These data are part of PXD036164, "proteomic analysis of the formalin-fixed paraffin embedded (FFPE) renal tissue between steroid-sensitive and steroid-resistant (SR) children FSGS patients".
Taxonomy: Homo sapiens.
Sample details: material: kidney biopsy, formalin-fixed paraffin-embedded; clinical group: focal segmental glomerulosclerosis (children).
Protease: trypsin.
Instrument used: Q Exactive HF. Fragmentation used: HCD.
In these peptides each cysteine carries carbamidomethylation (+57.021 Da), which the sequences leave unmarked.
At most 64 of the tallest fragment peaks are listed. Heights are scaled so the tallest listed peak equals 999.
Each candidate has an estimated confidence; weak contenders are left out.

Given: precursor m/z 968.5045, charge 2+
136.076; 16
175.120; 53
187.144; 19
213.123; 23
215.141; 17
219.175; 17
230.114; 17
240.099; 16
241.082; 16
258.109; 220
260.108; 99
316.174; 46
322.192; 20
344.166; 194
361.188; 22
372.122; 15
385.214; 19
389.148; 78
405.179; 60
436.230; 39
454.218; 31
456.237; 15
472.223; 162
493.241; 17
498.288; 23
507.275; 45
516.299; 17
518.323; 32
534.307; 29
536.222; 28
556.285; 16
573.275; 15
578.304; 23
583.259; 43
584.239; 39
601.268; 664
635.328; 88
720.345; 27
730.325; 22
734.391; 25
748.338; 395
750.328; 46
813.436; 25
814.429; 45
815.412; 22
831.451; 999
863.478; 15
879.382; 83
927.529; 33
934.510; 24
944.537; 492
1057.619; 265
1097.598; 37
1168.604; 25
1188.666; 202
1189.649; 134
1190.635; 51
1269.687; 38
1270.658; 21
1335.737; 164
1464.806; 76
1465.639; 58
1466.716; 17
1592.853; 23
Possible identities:
#1 (fo)-LAMQEFMILPVGAANFR [probable]
Modifications: formylation on the N-terminus
Theoretical neutral mass: 1934.9747 Da
Precursor error: +10.2 ppm
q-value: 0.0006
Protein: Alpha-enolase (ENO1, P06733)
Organism: Homo sapiens
Observed mass: 1934.994 Da
Order not fixed by the main ion series: L1-A2
Explained peaks:
* 175.120 = y1
* 213.123 = b2
* 230.114 = int QE-28
* 240.099 = int QE-18
* 258.109 = int QE
* 260.108 = int MQ
* 316.174 = a3
* 322.192 = y2
* 344.166 = b3
* 389.148 = int MQE
* 405.179 = int QEF
* 436.230 = y3
* 454.218 = b4-18
* 472.223 = b4
* 507.275 = y4
* 536.222 = int MQEF
* 573.275 = a5
* 578.304 = y5
* 583.259 = b5-18
* 584.239 = b5-17
* 601.268 = b5
* 635.328 = y6
* 720.345 = a6
* 730.325 = b6-18
* 734.391 = y7
* 748.338 = b6
* 814.429 = y8-17
* 831.451 = y8
* 879.382 = b7
* 944.537 = y9
* 1057.619 = y10
* 1188.666 = y11
* 1335.737 = y12
* 1592.853 = y14